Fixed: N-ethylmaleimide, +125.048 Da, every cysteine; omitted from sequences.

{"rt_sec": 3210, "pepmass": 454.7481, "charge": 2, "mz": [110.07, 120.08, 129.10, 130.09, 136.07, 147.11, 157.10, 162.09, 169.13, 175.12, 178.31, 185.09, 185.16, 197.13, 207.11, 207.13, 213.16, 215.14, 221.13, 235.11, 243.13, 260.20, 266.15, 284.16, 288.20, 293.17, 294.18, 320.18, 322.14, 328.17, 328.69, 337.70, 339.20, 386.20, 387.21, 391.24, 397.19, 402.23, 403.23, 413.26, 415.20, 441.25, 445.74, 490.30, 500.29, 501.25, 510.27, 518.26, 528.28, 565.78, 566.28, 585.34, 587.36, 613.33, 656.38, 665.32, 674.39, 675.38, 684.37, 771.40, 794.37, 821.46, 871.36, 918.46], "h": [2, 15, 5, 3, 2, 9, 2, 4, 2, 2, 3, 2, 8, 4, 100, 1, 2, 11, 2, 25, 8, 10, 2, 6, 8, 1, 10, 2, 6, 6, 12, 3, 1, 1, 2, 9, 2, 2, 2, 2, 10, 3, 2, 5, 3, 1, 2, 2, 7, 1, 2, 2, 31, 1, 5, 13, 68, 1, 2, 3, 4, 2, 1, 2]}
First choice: SFSPVMIK (0.99)
Modified residues: none
Formula: C42H69N9O11S
Calculated monoisotopic mass: 907.4837 Da
Mass error: -2.3 ppm
Explained intensity: 76%
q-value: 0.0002
Neutral mass: 907.482 Da
Residues whose order the peaks leave open: none
Fragment annotation:
* 207.11 = a2
* 674.39 = y6
* 587.36 = y5
* 235.11 = b2
* 120.08 = imm. F
* 328.69 = y6-H2O²⁺
* 260.20 = y2
* 415.20 = internal-SPVM
* 294.18 = y5²⁺
* 147.11 = y1
* 391.24 = y3
* 328.17 = internal-PVM
* 322.14 = b3
* 284.16 = internal-SPV
* 656.38 = y6-H2O
* 490.30 = y4
* 129.10 = y1-H2O
* 197.13 = internal-PV
* 337.70 = y6²⁺
* 130.09 = y1-NH3
* 441.25 = internal-PVMI
* 266.15 = internal-SPV-H2O
* 518.26 = b5
* 185.09 = internal-SP
* 821.46 = y7
* 445.74 = precursor-H2O²⁺
* 169.13 = internal-PV-CO
* 402.23 = y7-H2O²⁺
* 157.10 = internal-SP-CO

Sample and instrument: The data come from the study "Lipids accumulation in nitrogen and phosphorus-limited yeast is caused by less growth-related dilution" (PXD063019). The study covers Yarrowia lipolytica and Rhodotorula toruloides. Conditions of this sample: strain: IFO0880; material: cells; method: label-free data-dependent acquisition, Orbitrap Fusion Lumos. The digesting enzyme was trypsin. The fragments were produced by HCD.